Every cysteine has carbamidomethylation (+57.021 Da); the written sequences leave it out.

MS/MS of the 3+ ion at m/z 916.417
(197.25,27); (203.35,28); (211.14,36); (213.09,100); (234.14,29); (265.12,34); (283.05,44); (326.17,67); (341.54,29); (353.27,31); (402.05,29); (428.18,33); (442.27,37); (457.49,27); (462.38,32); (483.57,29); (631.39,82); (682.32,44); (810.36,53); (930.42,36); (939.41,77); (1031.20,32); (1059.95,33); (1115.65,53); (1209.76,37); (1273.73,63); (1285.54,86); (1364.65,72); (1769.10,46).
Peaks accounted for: {"y2 +SK": 234.14, "y7": 810.36, "y8 +E": 939.41, "y12 2+": 682.32, "b12": 1285.54, "internal PDL": 326.17}
Assignment: APIATVEEEDDDVPDLVENFDEASK (60%)

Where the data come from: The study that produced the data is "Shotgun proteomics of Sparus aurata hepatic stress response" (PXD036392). The sample is from Sparus aurata. Liver proteins extracted in urea/thiourea/CHAPS, cleaned up, SP3 digestion with Trypsin/LysC; 500 ng peptides on nanoLC (50 cm C18 EASY-Spray) coupled to Q Exactive, positive-mode DDA top-10 HCD, label-free. Conditions of this sample: material: liver; trial: overcrowding; time: 54 days. The digesting enzyme was trypsin. Instrument of acquisition: Q Exactive.